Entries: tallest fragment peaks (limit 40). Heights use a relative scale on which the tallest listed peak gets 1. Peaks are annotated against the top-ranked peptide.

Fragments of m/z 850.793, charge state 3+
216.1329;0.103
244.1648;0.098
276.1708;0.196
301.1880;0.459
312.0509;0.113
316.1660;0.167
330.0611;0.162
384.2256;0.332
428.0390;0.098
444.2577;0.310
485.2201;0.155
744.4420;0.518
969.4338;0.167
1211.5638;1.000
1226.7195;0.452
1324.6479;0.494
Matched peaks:
| m/z | ion |
|---|---|
| 1211.5638 | b11 |
| 744.4420 | y7 |
| 1324.6479 | b12 |
| 301.1880 | y3 |
| 1226.7195 | y12 |
| 384.2256 | PASK internal |
| 444.2577 | PAFK internal |
| 276.1708 | FK internal |
| 969.4338 | b9 |
| 316.1660 | PAF internal |
| 485.2201 | b9 2+ |
| 216.1329 | SK internal |
Peptide: GRNPQTGEEIEIPASKVPAFKPGK, 0.60

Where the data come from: Sample: Bacillus subtilis. Proteins were subjected to digestion with trypsin. Source instrument: TripleTOF 5600.